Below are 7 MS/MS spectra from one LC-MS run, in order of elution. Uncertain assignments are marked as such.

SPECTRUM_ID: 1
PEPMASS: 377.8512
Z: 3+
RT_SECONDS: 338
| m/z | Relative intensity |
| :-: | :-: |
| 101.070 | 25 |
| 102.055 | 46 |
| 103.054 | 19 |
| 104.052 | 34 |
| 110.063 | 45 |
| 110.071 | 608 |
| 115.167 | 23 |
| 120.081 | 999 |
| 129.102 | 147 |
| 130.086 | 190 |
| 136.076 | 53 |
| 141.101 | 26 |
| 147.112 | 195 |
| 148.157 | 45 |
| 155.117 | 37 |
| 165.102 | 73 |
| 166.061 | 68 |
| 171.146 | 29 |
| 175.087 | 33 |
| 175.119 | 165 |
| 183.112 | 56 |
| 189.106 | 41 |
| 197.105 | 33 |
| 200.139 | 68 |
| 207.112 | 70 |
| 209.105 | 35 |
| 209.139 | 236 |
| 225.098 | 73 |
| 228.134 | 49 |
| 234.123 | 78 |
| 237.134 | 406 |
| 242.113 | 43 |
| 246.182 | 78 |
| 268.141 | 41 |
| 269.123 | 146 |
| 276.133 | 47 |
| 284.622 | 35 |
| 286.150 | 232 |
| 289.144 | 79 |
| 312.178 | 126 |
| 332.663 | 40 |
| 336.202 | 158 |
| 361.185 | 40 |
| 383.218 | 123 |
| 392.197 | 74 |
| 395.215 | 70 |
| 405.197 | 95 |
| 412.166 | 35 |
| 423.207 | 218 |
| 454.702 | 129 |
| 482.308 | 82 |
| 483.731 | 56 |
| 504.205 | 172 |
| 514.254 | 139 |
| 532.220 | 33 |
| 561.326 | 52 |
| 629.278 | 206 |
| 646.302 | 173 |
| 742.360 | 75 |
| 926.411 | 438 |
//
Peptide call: FQNLDMAHR (confidence 95%)
Molecular formula: C48H74N16O14S
Monoisotopic mass: 1130.5291 Da
Precursor neutral mass: 1130.532 Da
Order not shown by the fragments: F1-Q2
Peak assignments:
- 175.119: y1
- 312.178: y2
- 383.218: y3
- 514.254: y4
- 629.278: y5
- 742.360: y6
- 276.133: b2
- 483.731: y8-H2O^2
- 101.070: imm(Q)
- 104.052: imm(M)
- 110.071: imm(H)
- 120.081: imm(F)

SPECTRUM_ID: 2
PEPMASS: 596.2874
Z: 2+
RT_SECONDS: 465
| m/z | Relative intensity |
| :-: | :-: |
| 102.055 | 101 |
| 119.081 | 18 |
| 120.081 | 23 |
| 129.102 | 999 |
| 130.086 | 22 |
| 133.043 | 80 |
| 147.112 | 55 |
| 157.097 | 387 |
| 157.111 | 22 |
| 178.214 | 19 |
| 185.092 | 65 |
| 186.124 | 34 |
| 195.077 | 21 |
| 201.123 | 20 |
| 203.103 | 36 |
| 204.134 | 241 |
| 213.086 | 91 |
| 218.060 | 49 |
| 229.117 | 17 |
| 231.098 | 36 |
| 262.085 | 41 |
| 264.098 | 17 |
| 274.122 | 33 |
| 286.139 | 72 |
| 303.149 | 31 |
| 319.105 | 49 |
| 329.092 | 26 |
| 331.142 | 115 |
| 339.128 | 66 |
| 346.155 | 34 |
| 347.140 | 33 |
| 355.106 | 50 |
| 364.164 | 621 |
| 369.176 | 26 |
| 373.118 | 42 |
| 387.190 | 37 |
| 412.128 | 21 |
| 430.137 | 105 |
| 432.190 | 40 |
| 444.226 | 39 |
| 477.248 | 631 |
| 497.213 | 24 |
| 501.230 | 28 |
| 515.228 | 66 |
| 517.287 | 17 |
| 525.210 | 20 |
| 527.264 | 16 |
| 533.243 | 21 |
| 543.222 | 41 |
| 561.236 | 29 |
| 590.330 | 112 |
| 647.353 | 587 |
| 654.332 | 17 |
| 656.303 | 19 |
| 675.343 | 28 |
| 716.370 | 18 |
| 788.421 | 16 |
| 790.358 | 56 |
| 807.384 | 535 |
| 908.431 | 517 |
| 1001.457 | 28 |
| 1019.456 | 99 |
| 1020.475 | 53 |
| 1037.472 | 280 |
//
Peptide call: unidentified
Precursor neutral mass: 1190.560 Da

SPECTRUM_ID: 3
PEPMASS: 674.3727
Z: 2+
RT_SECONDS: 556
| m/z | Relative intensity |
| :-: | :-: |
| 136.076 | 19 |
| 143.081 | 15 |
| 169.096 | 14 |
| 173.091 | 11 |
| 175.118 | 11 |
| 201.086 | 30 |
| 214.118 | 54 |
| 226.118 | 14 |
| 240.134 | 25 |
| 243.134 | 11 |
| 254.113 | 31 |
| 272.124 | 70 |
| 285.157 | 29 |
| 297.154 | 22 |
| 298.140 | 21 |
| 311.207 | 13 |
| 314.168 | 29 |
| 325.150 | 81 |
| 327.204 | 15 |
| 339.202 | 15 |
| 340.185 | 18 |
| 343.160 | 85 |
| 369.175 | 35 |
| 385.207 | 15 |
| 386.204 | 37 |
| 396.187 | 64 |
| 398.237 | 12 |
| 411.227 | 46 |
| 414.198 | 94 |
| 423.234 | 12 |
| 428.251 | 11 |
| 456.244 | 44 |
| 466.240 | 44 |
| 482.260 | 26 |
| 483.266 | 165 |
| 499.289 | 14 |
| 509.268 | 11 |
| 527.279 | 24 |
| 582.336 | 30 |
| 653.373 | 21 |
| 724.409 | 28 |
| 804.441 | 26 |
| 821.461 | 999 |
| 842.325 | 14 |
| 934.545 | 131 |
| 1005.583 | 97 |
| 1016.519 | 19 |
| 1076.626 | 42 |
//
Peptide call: no reliable match
Precursor neutral mass: 1346.731 Da

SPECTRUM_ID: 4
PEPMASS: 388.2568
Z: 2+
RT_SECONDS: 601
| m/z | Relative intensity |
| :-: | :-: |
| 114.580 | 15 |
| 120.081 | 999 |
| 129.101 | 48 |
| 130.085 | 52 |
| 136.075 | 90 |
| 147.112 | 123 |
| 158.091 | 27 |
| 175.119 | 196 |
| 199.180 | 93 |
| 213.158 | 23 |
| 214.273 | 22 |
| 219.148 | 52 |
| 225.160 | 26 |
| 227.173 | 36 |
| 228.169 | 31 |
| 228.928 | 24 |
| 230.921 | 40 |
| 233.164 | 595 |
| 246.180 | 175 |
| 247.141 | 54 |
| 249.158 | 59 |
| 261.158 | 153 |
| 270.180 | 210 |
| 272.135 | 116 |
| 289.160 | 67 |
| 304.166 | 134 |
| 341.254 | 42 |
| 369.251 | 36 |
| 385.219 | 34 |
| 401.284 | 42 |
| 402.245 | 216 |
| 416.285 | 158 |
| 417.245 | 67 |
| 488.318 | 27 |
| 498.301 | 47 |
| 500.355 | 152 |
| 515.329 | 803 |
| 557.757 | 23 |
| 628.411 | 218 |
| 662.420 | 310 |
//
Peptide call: IFVGLVK (confidence 95%)
Molecular formula: C39H66N8O8
Monoisotopic mass: 774.5004 Da
Precursor neutral mass: 774.499 Da
Order not shown by the fragments: none
Peak assignments:
- 147.112: y1
- 246.180: y2
- 416.285: y4
- 662.420: y6
- 261.158: b2
- 417.245: b4
- 129.101: y1-H2O
- 130.085: y1-NH3
- 228.169: y2-H2O
- 341.254: y3-H2O
- 233.164: a2
- 213.158: int LV
- 219.148: int FV-CO
- 247.141: int FV
- 270.180: int VGL
- 304.166: int FVG
- 369.251: int VGLV
- 120.081: imm(F)

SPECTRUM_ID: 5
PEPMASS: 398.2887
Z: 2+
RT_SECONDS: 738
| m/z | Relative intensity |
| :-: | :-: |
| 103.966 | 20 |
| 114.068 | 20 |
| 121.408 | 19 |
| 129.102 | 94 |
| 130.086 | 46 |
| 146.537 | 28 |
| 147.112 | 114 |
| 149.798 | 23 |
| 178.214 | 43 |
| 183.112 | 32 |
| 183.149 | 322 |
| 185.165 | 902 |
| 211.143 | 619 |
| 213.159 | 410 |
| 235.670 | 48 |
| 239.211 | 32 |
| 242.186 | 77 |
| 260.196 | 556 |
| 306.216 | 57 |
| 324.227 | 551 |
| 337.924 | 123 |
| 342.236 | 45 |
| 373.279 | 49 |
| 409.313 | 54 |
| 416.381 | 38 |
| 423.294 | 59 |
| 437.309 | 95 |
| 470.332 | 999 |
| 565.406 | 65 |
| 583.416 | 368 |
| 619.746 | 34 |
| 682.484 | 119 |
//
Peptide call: IVIPILK (confidence 55%); or IVIPLIK (confidence 40%)
Precursor neutral mass: 794.563 Da
Peak assignments, taking the likeliest candidate:
- 147.112: y1
- 260.196: y2
- 373.279: y3
- 470.332: y4
- 235.670: y4^2
- 583.416: y5
- 682.484: y6
- 213.159: b2
- 423.294: b4
- 129.102: y1-H2O
- 130.086: y1-NH3
- 242.186: y2-H2O
- 185.165: a2
- 183.149: int IP-CO
- 211.143: int IP
- 324.227: int IPI
- 437.309: int IPIL

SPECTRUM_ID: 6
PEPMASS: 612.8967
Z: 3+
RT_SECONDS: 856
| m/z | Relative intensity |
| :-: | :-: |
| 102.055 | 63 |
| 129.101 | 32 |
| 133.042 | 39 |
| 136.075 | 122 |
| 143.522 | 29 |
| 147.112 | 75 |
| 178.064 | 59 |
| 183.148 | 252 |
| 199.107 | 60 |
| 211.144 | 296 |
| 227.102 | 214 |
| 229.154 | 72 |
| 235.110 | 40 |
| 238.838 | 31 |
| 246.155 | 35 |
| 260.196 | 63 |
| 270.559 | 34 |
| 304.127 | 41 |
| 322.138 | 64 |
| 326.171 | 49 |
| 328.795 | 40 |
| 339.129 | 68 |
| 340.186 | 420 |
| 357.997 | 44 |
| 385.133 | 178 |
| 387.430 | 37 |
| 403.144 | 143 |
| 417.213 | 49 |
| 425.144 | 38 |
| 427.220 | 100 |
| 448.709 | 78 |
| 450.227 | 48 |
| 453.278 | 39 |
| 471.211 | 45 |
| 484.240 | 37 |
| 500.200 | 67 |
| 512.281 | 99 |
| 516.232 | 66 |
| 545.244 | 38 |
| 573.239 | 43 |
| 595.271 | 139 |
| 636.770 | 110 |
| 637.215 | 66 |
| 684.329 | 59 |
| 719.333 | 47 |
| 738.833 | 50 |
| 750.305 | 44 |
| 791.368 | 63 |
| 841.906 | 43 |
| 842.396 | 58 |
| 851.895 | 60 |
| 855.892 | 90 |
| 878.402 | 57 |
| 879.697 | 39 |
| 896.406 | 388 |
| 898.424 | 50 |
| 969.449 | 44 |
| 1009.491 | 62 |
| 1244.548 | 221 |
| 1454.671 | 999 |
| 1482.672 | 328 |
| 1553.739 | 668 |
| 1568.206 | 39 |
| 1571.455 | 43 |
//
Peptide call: unassigned
Precursor neutral mass: 1835.668 Da

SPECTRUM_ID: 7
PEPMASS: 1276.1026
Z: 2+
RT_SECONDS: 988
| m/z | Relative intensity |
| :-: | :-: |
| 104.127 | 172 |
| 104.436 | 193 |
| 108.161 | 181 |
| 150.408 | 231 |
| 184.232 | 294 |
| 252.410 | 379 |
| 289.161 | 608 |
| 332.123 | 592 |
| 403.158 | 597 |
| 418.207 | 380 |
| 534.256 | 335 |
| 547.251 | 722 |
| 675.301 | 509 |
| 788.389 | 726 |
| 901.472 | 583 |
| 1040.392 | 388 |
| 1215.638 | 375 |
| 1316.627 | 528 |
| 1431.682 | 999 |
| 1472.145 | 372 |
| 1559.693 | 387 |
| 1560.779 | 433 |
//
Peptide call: not identified
Precursor neutral mass: 2550.191 Da

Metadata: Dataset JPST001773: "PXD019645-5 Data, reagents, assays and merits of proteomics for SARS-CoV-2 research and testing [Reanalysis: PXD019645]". Cell lysate digested and fractionated offline (about 48 fractions); fractions analysed by LC-MS/MS on an Orbitrap Fusion Lumos, processed with MaxQuant. Peptides were generated by digestion with trypsin. The instrument in this experiment was Orbitrap Fusion Lumos.